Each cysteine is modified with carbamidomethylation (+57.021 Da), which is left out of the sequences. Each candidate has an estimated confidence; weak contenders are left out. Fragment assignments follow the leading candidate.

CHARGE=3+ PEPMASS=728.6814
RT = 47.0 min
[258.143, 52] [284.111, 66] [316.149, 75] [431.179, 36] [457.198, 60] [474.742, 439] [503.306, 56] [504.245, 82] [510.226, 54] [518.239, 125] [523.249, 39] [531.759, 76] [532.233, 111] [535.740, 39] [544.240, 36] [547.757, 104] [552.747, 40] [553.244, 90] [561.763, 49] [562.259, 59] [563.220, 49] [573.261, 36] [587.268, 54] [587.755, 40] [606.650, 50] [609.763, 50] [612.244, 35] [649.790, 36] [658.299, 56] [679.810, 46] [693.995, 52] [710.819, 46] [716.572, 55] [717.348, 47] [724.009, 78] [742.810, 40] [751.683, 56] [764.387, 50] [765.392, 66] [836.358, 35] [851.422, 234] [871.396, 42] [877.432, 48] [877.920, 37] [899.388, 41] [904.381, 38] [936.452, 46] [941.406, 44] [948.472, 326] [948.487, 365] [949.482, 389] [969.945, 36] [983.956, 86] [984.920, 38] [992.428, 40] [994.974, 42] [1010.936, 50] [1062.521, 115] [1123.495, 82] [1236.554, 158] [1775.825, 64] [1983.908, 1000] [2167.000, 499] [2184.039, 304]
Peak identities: 764.387 (y6), 851.422 (y7), 948.472 (y8), 474.742 (y8++), 1062.521 (y9), 531.759 (y9++), 877.432 (y15++), 1983.908 (y17), 316.149 (b3), 431.179 (b4), 532.233 (b5), 518.239 (b9++), 561.763 (b10++), 1236.554 (b11), 710.819 (b13++), 258.143 (y2-NH3), 523.249 (y9-NH3++), 983.956 (y17-NH3++), 871.396 (b8-NH3), 552.747 (b10-H2O++), 553.244 (b10-NH3++), 609.763 (b11-H2O++), 658.299 (b12-H2O++), 1010.936 (b18-NH3++), 949.482 (y8 isotope)
Best hit: TVDDTNKNFSNPSDFNLQK (99%)
PTMs: none
Chemical formula: C93H142N26O35
Mass error: +4.2 ppm
Bond coverage: 9 of 18
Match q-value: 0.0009
Source protein: TonB-linked outer membrane protein, SusC/RagA family (SAMN05444388_101374, A0A1M5GE35)
Species: Flavobacterium johnsoniae
Precursor neutral mass: 2183.022 Da
Peptide ends: one end was not made by the enzyme
Residues the ladder does not order: T1-V2, N6-F9, D14-K19

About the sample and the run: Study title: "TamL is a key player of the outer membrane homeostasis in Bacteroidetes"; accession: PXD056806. Species: Flavobacterium johnsoniae. Recorded for this sample: medium: CYE medium. The peptides result from digestion with trypsin. The measurements were made on timsTOF Pro.